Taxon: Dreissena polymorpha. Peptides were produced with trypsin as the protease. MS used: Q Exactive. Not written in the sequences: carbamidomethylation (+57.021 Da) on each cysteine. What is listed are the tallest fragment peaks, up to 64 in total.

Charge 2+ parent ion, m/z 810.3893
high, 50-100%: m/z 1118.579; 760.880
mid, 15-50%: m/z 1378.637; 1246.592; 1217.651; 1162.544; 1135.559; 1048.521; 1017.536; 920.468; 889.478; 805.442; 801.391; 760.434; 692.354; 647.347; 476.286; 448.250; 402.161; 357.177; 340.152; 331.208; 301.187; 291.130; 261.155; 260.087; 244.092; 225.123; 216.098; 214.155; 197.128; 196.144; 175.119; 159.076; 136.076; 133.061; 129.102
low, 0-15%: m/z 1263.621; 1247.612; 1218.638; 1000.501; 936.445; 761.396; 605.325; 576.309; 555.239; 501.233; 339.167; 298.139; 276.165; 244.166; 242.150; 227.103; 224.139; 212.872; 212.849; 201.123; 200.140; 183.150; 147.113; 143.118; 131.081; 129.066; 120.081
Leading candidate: QLDQSQDLSESLTR (probable, 90%)
Monoisotopic mass: 1618.7798 Da
Precursor error: -9.7 ppm
Intensity explained: 35%
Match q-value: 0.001
Neutral mass: 1618.764 Da
Fragment assignments: 175.12 [y1] | 214.16 [a2] | 224.14 [b2-H2O] | 225.12 [b2-NH3] | 242.15 [b2] | 276.17 [y2] | 339.17 [b3-H2O] | 340.15 [b3-NH3] | 357.18 [b3] | 476.29 [y4] | 555.24 [b5-NH3] | 605.33 [y5] | 692.35 [y6] | 801.39 [p-H2O 2+] | 805.44 [y7] | 920.47 [y8] | 1048.52 [y9] | 1135.56 [y10] | 1246.59 [y11-NH3] | 1263.62 [y11] | 1378.64 [y12]